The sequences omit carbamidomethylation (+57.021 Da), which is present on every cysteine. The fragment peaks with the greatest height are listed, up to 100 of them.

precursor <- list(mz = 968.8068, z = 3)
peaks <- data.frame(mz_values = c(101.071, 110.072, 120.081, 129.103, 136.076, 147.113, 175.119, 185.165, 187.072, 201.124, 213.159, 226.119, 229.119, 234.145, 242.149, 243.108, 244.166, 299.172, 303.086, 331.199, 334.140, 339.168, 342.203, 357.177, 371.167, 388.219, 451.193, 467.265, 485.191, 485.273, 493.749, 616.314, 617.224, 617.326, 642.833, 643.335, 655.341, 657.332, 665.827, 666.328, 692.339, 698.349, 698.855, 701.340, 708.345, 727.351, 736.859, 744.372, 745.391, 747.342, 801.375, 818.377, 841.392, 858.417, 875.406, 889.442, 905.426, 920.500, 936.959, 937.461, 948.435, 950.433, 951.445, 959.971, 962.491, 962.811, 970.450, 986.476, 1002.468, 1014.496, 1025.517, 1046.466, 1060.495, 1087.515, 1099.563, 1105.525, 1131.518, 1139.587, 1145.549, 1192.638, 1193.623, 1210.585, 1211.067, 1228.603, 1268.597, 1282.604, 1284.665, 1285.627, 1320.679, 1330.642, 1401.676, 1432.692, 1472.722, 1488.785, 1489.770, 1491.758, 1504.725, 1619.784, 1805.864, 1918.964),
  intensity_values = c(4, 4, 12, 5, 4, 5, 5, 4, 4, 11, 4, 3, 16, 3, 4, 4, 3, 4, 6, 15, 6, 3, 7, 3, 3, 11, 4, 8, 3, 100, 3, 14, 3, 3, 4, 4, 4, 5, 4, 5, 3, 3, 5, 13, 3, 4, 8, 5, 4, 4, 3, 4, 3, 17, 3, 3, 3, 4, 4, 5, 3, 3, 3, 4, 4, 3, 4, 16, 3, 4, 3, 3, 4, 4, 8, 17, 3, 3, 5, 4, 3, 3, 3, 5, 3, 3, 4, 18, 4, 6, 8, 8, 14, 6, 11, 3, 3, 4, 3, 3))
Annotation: 101.071 -> imm Q; 110.072 -> imm H; 120.081 -> imm F; 129.103 -> y1-H2O; 147.113 -> y1; 187.072 -> internal GE; 201.124 -> a2; 226.119 -> internal QP; 229.119 -> b2; 234.145 -> y2; 242.149 -> internal LQ; 243.108 -> internal QN; 299.172 -> internal LGQ; 331.199 -> y3; 334.140 -> internal FGE; 339.168 -> internal PGPS; 342.203 -> b3; 371.167 -> internal QNQ; 388.219 -> y4; 451.193 -> internal PHSE; 467.265 -> y5-H2O; 485.273 -> y5; 616.314 -> y6; 655.341 -> b6; 665.827 -> b13++; 666.328 -> b13++ iso1; 692.339 -> b14-H2O++; 701.340 -> b14++; 708.345 -> y13-NH3++; 727.351 -> y7-NH3; 736.859 -> b15++; 744.372 -> y7; 841.392 -> y8-NH3; 858.417 -> y8; 951.445 -> b19-NH3++; 959.971 -> b19++; 962.811 -> precursor-H2O+++; 986.476 -> y9; 1087.515 -> b10-H2O; 1099.563 -> y10; 1105.525 -> b10; 1210.585 -> b23++; 1228.603 -> y11; 1268.597 -> y12-NH3; 1285.627 -> y12; 1330.642 -> b13; 1401.676 -> b14; 1432.692 -> y13; 1472.722 -> b15; 1619.784 -> b16; 1805.864 -> b18
Suggested sequence: DLLGQQPHSEPGAAAFGELQNQMPGPSK 0.99
Modified residues: none
Chemical formula: C125H194N36O42S
Calculated monoisotopic mass: 2903.3872 Da
Mass error: +3.9 ppm
Share of listed intensity explained: 71%
Protein: Receptor-type tyrosine-protein phosphatase N2 (PTPRN2, Q92932)
Neutral mass: 2903.399 Da

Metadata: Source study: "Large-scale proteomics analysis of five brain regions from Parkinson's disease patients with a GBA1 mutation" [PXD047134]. Species: Homo sapiens. Sample conditions: material: brain tissue; clinical group: idiopathic Parkinson's disease. Proteins were digested with trypsin. Fragmentation: HCD; instrument: Q Exactive HF.